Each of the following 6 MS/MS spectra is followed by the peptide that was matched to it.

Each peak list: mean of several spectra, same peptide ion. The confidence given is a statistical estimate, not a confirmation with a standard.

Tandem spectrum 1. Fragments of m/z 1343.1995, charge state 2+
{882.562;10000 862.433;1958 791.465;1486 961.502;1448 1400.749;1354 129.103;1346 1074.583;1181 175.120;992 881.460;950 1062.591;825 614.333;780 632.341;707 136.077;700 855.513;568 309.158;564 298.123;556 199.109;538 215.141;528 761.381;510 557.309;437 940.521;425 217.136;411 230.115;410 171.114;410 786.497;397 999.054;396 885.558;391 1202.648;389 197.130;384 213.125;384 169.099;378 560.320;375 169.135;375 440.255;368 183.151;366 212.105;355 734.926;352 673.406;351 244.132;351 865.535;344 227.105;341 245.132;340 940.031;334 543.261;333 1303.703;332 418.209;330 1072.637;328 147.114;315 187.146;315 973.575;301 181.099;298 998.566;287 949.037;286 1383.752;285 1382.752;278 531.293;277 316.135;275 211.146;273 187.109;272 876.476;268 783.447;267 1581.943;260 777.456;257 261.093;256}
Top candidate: PFAIQGLPM(ox)SVQPTQLVTETLNER
Certainty: 0.98
Runners-up: none found
Elemental formula: C118H193N31O38S
Calculated monoisotopic mass: 2684.3844 Da
Matched intensity: 28%
Peak annotations:
{882.562;10000(none) 862.433;1958(y7) 791.465;1486(none) 961.502;1448(y8) 1400.749;1354(y12) 129.103;1346(none) 1074.583;1181(y9) 175.120;992(y1) 881.460;950(none) 1062.591;825(none) 614.333;780(b6) 632.341;707(y5) 136.077;700(none) 855.513;568(none) 309.158;564(none) 298.123;556(none) 199.109;538(none) 215.141;528(none) 761.381;510(y6) 557.309;437(b5) 940.521;425(none) 217.136;411(a2) 230.115;410(none) 171.114;410(none) 786.497;397(none) 999.054;396(none) 885.558;391(none) 1202.648;389(y10) 197.130;384(none) 213.125;384(none) 169.099;378(none) 560.320;375(none) 169.135;375(none) 440.255;368(int. PTQL) 183.151;366(none) 212.105;355(none) 734.926;352(none) 673.406;351(none) 244.132;351(none) 865.535;344(none) 227.105;341(none) 245.132;340(b2) 940.031;334(none) 543.261;333(none) 1303.703;332(y11) 418.209;330(y3) 1072.637;328(none) 147.114;315(none) 187.146;315(none) 973.575;301(none) 181.099;298(none) 998.566;287(none) 949.037;286(none) 1383.752;285(none) 1382.752;278(none) 531.293;277(y4) 316.135;275(none) 211.146;273(none) 187.109;272(none) 876.476;268(none) 783.447;267(none) 1581.943;260(none) 777.456;257(none) 261.093;256(none)}

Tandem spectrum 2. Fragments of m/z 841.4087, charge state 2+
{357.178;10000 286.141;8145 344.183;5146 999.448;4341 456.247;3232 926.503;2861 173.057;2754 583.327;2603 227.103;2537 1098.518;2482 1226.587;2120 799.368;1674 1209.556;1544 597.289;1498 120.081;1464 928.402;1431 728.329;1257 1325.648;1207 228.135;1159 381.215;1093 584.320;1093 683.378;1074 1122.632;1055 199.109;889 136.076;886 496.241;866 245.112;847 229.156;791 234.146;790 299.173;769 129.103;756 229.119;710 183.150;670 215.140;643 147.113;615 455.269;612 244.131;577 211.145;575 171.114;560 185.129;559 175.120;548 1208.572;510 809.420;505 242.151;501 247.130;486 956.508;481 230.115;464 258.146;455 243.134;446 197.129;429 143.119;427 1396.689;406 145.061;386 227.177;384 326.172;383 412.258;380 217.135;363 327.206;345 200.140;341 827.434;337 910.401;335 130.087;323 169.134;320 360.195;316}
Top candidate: (carb)-ELAVQVAEAMTDFSK
Certainty: 0.99
Runners-up: none found
Elemental formula: C72H116N18O26S
Calculated monoisotopic mass: 1680.8029 Da
Matched intensity: 64%
Peak annotations:
{357.178;10000(b3) 286.141;8145(b2) 344.183;5146(none) 999.448;4341(y9) 456.247;3232(b4) 926.503;2861(none) 173.057;2754(b1) 583.327;2603(none) 227.103;2537(none) 1098.518;2482(y10) 1226.587;2120(y11) 799.368;1674(y7) 1209.556;1544(y11-17) 597.289;1498(y5) 120.081;1464(immonium F) 928.402;1431(none) 728.329;1257(y6) 1325.648;1207(y12) 228.135;1159(int. VQ) 381.215;1093(y3) 584.320;1093(none) 683.378;1074(b6) 1122.632;1055(none) 199.109;889(none) 136.076;886(none) 496.241;866(y4) 245.112;847(none) 229.156;791(none) 234.146;790(y2) 299.173;769(int. AVQ) 129.103;756(y1-18) 229.119;710(none) 183.150;670(none) 215.140;643(none) 147.113;615(y1) 455.269;612(none) 244.131;577(none) 211.145;575(none) 171.114;560(int. AV) 185.129;559(int. LA) 175.120;548(none) 1208.572;510(y11-18) 809.420;505(none) 242.151;501(none) 247.130;486(none) 956.508;481(none) 230.115;464(none) 258.146;455(a2) 243.134;446(none) 197.129;429(none) 143.119;427(int. AV-28) 1396.689;406(y13) 145.061;386(a1) 227.177;384(none) 326.172;383(none) 412.258;380(int. LAVQ) 217.135;363(none) 327.206;345(int. VQV) 200.140;341(int. VQ-28) 827.434;337(none) 910.401;335(y8-18) 130.087;323(y1-17) 169.134;320(none) 360.195;316(none)}

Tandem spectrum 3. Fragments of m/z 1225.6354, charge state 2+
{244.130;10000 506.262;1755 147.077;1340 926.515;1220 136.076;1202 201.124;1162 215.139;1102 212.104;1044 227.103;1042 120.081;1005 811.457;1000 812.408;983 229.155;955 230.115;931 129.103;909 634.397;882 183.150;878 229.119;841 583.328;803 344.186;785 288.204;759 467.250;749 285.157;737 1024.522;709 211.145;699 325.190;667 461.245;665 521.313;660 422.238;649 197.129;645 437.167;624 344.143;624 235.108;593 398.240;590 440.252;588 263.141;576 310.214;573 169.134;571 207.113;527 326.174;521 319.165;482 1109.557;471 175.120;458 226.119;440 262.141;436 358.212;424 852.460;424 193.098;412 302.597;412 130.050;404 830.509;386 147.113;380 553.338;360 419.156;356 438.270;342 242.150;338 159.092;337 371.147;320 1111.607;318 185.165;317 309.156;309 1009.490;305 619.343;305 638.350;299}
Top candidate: GKPNIIVLTM(ox)DDLGYGQLPFDK
Certainty: 0.90
Runners-up: none found
Elemental formula: C111H176N26O34S
Calculated monoisotopic mass: 2449.2563 Da
Matched intensity: 38%
Peak annotations:
{244.130;10000(y2-18) 506.262;1755(y4) 147.077;1340(none) 926.515;1220(none) 136.076;1202(immonium Y) 201.124;1162(none) 215.139;1102(none) 212.104;1044(none) 227.103;1042(none) 120.081;1005(immonium F) 811.457;1000(none) 812.408;983(none) 229.155;955(none) 230.115;931(none) 129.103;909(y1-18) 634.397;882(none) 183.150;878(none) 229.119;841(none) 583.328;803(none) 344.186;785(none) 288.204;759(none) 467.250;749(none) 285.157;737(none) 1024.522;709(y9) 211.145;699(none) 325.190;667(int. PNI) 461.245;665(int. VLTM(ox)) 521.313;660(none) 422.238;649(none) 197.129;645(none) 437.167;624(none) 344.143;624(int. DDL) 235.108;593(none) 398.240;590(none) 440.252;588(none) 263.141;576(none) 310.214;573(none) 169.134;571(none) 207.113;527(none) 326.174;521(none) 319.165;482(none) 1109.557;471(none) 175.120;458(none) 226.119;440(none) 262.141;436(y2) 358.212;424(int. LPF) 852.460;424(b16(2+)) 193.098;412(none) 302.597;412(none) 130.050;404(none) 830.509;386(none) 147.113;380(y1) 553.338;360(none) 419.156;356(none) 438.270;342(int. PNII) 242.150;338(none) 159.092;337(none) 371.147;320(none) 1111.607;318(none) 185.165;317(none) 309.156;309(none) 1009.490;305(none) 619.343;305(y5) 638.350;299(none)}

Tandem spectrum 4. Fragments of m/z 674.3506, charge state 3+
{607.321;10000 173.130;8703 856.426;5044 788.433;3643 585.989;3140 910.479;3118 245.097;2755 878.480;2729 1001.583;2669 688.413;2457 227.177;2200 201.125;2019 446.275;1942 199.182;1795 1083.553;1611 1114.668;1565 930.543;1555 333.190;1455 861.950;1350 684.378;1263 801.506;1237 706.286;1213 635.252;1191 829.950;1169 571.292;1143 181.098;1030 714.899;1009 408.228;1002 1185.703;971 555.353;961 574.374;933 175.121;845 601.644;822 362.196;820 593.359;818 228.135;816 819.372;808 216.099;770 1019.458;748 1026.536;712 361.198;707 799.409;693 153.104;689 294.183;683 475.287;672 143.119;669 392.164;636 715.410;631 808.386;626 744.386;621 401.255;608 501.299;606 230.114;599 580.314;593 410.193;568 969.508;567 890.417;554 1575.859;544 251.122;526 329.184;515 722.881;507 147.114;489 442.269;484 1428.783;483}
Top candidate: TVPM(ox)F(deam)NEALAELNKIASR
Certainty: 0.98
Runners-up: none found
Elemental formula: C88H145N23O29S
Calculated monoisotopic mass: 2020.0299 Da
Matched intensity: 32%
Peak annotations:
{607.321;10000(none) 173.130;8703(a2) 856.426;5044(none) 788.433;3643(none) 585.989;3140(none) 910.479;3118(none) 245.097;2755(none) 878.480;2729(none) 1001.583;2669(y9) 688.413;2457(y6) 227.177;2200(none) 201.125;2019(b2) 446.275;1942(y4) 199.182;1795(none) 1083.553;1611(none) 1114.668;1565(y10) 930.543;1555(y8) 333.190;1455(y3) 861.950;1350(none) 684.378;1263(none) 801.506;1237(y7) 706.286;1213(none) 635.252;1191(none) 829.950;1169(none) 571.292;1143(none) 181.098;1030(none) 714.899;1009(y13(2+)) 408.228;1002(none) 1185.703;971(y11) 555.353;961(none) 574.374;933(y5) 175.121;845(y1) 601.644;822(none) 362.196;820(none) 593.359;818(y11(2+)) 228.135;816(none) 819.372;808(none) 216.099;770(none) 1019.458;748(none) 1026.536;712(none) 361.198;707(none) 799.409;693(none) 153.104;689(none) 294.183;683(none) 475.287;672(none) 143.119;669(none) 392.164;636(none) 715.410;631(y13(2+) 13C) 808.386;626(none) 744.386;621(none) 401.255;608(y7(2+)) 501.299;606(y9(2+)) 230.114;599(none) 580.314;593(none) 410.193;568(none) 969.508;567(none) 890.417;554(none) 1575.859;544(none) 251.122;526(none) 329.184;515(none) 722.881;507(none) 147.114;489(none) 442.269;484(none) 1428.783;483(y13)}

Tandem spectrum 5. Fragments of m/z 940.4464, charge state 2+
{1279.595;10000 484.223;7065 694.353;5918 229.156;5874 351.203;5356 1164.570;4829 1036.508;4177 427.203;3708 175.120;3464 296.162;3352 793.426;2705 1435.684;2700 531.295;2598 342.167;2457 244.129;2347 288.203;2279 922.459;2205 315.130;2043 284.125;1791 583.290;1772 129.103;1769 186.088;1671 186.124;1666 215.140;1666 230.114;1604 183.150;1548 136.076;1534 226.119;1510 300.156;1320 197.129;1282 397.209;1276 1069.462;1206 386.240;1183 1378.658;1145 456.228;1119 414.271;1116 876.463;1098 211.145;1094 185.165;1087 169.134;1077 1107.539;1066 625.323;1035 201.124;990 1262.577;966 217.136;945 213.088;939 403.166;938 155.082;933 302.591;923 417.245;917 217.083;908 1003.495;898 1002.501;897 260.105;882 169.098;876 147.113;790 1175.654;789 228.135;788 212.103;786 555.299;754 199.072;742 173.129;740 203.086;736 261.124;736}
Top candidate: Q(deam)IAMGVDGANEVYNEIR
Certainty: 0.99
Runners-up: none found
Elemental formula: C79H126N22O29S
Calculated monoisotopic mass: 1878.8782 Da
Matched intensity: 57%
Peak annotations:
{1279.595;10000(y11) 484.223;7065(b5-18) 694.353;5918(y5) 229.156;5874(none) 351.203;5356(none) 1164.570;4829(y10) 1036.508;4177(y8) 427.203;3708(b4-18) 175.120;3464(y1) 296.162;3352(b3-18) 793.426;2705(y6) 1435.684;2700(y13) 531.295;2598(y4) 342.167;2457(none) 244.129;2347(none) 288.203;2279(y2) 922.459;2205(y7) 315.130;2043(int. ANE) 284.125;1791(none) 583.290;1772(b6-18) 129.103;1769(none) 186.088;1671(int. AN) 186.124;1666(none) 215.140;1666(a2) 230.114;1604(none) 183.150;1548(none) 136.076;1534(immonium Y) 226.119;1510(none) 300.156;1320(none) 197.129;1282(none) 397.209;1276(none) 1069.462;1206(b11-18) 386.240;1183(none) 1378.658;1145(y12) 456.228;1119(none) 414.271;1116(none) 876.463;1098(none) 211.145;1094(none) 185.165;1087(none) 169.134;1077(none) 1107.539;1066(y9) 625.323;1035(none) 201.124;990(none) 1262.577;966(y11-17) 217.136;945(none) 213.088;939(none) 403.166;938(int. MGVD) 155.082;933(none) 302.591;923(none) 417.245;917(y3) 217.083;908(none) 1003.495;898(none) 1002.501;897(none) 260.105;882(int. AMG) 169.098;876(none) 147.113;790(none) 1175.654;789(none) 228.135;788(none) 212.103;786(none) 555.299;754(none) 199.072;742(none) 173.129;740(none) 203.086;736(int. AM) 261.124;736(none)}

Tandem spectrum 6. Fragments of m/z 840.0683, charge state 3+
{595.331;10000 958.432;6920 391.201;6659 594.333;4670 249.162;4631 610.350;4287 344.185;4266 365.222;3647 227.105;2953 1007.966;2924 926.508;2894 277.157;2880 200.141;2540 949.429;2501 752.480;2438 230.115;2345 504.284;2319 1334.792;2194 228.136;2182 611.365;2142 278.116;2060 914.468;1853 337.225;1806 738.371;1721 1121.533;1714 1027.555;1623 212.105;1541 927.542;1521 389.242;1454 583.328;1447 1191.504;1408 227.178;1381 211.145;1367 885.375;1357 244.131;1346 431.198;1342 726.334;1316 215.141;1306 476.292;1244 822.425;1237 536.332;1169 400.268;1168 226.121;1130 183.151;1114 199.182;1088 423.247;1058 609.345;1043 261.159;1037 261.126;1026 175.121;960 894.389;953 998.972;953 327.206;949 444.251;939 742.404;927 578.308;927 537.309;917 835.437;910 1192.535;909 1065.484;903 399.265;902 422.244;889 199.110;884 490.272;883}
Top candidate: LYNIVPYGIDATGHIDYADLEK and a potassium ion in place of a proton (+37.956 Da), position not fixed by the fragments
Certainty: 0.90
Runners-up: none found
Peak annotations:
{595.331;10000(none) 958.432;6920(y17(2+)) 391.201;6659(b3) 594.333;4670(none) 249.162;4631(a2) 610.350;4287(none) 344.185;4266(none) 365.222;3647(none) 227.105;2953(none) 1007.966;2924(b18(2+)) 926.508;2894(none) 277.157;2880(b2) 200.141;2540(none) 949.429;2501(y17-18(2+)) 752.480;2438(none) 230.115;2345(int. ATG) 504.284;2319(b4) 1334.792;2194(none) 228.136;2182(none) 611.365;2142(none) 278.116;2060(none) 914.468;1853(none) 337.225;1806(none) 738.371;1721(y6) 1121.533;1714(y20(2+)) 1027.555;1623(none) 212.105;1541(int. ATG-18) 927.542;1521(none) 389.242;1454(y3) 583.328;1447(none) 1191.504;1408(none) 227.178;1381(none) 211.145;1367(none) 885.375;1357(none) 244.131;1346(none) 431.198;1342(none) 726.334;1316(none) 215.141;1306(none) 476.292;1244(a4) 822.425;1237(none) 536.332;1169(none) 400.268;1168(none) 226.121;1130(none) 183.151;1114(none) 199.182;1088(none) 423.247;1058(none) 609.345;1043(none) 261.159;1037(none) 261.126;1026(none) 175.121;960(none) 894.389;953(none) 998.972;953(b18-18(2+)) 327.206;949(int. NIV) 444.251;939(none) 742.404;927(none) 578.308;927(none) 537.309;917(none) 835.437;910(none) 1192.535;909(none) 1065.484;903(b19(2+)) 399.265;902(none) 422.244;889(none) 199.110;884(none) 490.272;883(int. YNIV)}

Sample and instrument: Species of origin: Escherichia coli. The peptide ions were fragmented by HCD.